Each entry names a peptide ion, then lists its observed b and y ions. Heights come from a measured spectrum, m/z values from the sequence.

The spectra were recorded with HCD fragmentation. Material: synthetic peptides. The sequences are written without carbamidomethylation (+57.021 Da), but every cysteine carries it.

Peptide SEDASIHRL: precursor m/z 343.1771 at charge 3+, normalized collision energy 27
132.102 2 y1
213.135 14 y3^2+
217.082 19 b2
269.677 9 y4^2+
288.203 23 y2
313.193 18 y5^2+
332.109 3 b3
348.711 10 y6^2+
403.146 1 b4
406.225 8 y7^2+
425.262 100 y3
538.346 29 y4
625.378 47 y5
696.415 8 y6
811.442 2 y7

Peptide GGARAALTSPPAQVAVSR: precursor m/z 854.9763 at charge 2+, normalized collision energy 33
175.119 42 y1
262.151 11 y2
342.188 42 b4
361.219 4 y3
413.226 6 b5
432.257 15 y4
441.743 5 b10^2+
462.767 5 y9^2+
484.263 3 b6
525.788 11 b12^2+
531.325 5 y5
589.817 22 b13^2+
597.347 11 b7
639.352 22 b14^2+
674.870 16 b15^2+
698.394 17 b8
724.404 6 b16^2+
785.426 66 b9
797.955 4 y16^2+
827.473 10 y8
924.526 100 y9
1011.558 46 y10
1050.569 13 b12
1112.606 53 y11
1178.628 22 b13
1225.690 32 y12
1296.727 26 y13
1348.733 12 b15
1367.764 32 y14
1534.834 10 b17

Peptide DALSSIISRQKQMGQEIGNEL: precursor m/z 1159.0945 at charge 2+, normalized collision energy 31
187.071 36 b2
261.145 8 y2
300.155 66 b3
375.187 10 y3
387.187 35 b4
432.209 15 y4
474.219 23 b5
545.293 52 y5
587.304 39 b6
664.370 10 b12^2+
674.336 24 y6
700.388 17 b7
729.890 7 b13^2+
758.401 7 b14^2+
787.420 7 b8
802.394 10 y7
809.404 7 y14^2+
822.430 11 b15^2+
859.416 22 y8
865.946 10 y15^2+
886.952 65 b16^2+
922.488 10 y16^2+
943.521 100 b9
966.004 12 y17^2+
972.004 22 b18^2+
990.456 23 y9
1009.520 19 y18^2+
1029.026 58 b19^2+
1066.062 13 y19^2+
1071.579 46 b10
1093.547 71 b20^2+
1101.581 33 y20^2+
1118.515 23 y10
1199.674 71 b11
1246.610 9 y11
1327.733 37 b12
1458.773 14 b13

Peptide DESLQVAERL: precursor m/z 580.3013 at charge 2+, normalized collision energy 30
245.077 58 b2
288.203 12 y2
332.109 46 b3
358.208 4 y6^2+
414.751 3 y7^2+
417.246 15 y3
445.193 8 b4
488.283 70 y4
573.251 6 b5
587.351 78 y5
672.320 4 b6
715.410 100 y6
828.494 26 y7
915.526 49 y8
1028.501 1 b9

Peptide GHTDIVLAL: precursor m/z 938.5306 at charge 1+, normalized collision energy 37
195.088 100 b2
296.135 29 b3
411.162 98 b4
524.246 34 b5
623.315 18 b6

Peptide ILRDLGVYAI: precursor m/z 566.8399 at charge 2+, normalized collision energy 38
132.102 46 y1
203.139 41 y2
227.175 2 b2
366.202 2 y3
383.277 5 b3
498.303 10 b4
611.388 3 b5
668.409 39 b6
767.477 100 b7
906.504 2 y8
930.541 42 b8
1001.578 14 b9

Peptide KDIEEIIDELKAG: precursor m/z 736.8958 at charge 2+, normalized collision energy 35
147.076 10 y2
244.129 45 b2
275.171 100 y3
357.213 45 b3
388.255 25 y4
486.256 25 b4
517.298 10 y5
615.298 40 b5
632.325 20 y6
699.380 25 b12^2+
728.383 85 b6
745.409 15 y7
841.467 35 b7
858.493 10 y8
956.494 40 b8
987.536 10 y9
1085.536 50 b9
1116.578 10 y10
1198.620 40 b10
1229.662 10 y11
1344.689 5 y12

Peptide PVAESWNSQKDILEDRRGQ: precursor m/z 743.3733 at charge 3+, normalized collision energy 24
147.076 11 y1
197.128 33 b2
258.654 22 y4^2+
268.166 22 b3
397.208 11 b4
493.773 11 y8^2+
678.333 33 b12^2+
779.900 22 y13^2+
872.940 22 y14^2+
873.454 11 y7
916.456 33 y15^2+
980.977 22 y16^2+
1016.496 100 y17^2+
1066.030 11 y18^2+

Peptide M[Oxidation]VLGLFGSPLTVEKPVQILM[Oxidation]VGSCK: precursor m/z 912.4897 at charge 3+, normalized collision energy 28
147.113 8 y1
247.111 84 b2
307.143 11 y2
360.195 100 b3
394.175 11 y3
417.217 32 b4
451.197 27 y4
462.238 8 y8^2+
530.301 24 b5
550.265 14 y5
677.369 11 b6
688.375 5 y12^2+
697.301 14 y6
734.391 5 b7
810.385 8 y7
909.497 5 y16^2+
958.023 30 y17^2+
1001.539 11 y18^2+
1030.050 30 y19^2+
1031.559 24 b10
1051.527 8 y9
1103.584 35 y20^2+
1160.126 11 y21^2+
1215.163 5 b23^2+
1245.179 11 y23^2+
1247.649 51 y11
1375.744 11 y12
1504.786 11 y13
1603.855 8 y14

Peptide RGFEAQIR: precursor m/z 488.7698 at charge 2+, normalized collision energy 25
175.119 100 y1
214.130 3 b2
281.143 5 b5^2+
288.203 6 y2
345.172 11 b6^2+
361.198 3 b3
382.208 3 y6^2+
401.714 3 b7^2+
416.262 3 y3
487.299 50 y4
490.241 44 b4
561.278 12 b5
616.341 2 y5
689.337 40 b6
763.410 6 y6
802.421 43 b7
820.431 34 y7

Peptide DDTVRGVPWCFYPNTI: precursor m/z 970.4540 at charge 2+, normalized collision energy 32
233.150 9 y2
347.193 7 y3
444.245 100 y4
587.278 10 b5
593.769 10 b10^2+
607.309 23 y5
644.300 11 b6
667.303 6 b11^2+
743.368 79 b7
840.421 3 b8
1026.500 15 b9
1186.531 17 b10
1197.540 5 y9
1333.599 25 b11
1496.663 36 b12

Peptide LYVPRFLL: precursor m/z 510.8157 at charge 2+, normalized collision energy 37
132.102 2 y1
277.155 34 b2
323.208 2 y5^2+
548.355 4 y4
629.377 3 b5
645.408 100 y5
744.477 57 y6
776.445 2 b6
907.540 24 y7

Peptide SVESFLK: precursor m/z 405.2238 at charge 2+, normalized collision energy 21
147.113 3 y1
187.108 34 b2
260.197 2 y2
316.150 2 b3
361.708 4 y6^2+
407.265 2 y3
494.297 11 y4
623.340 100 y5
722.408 2 y6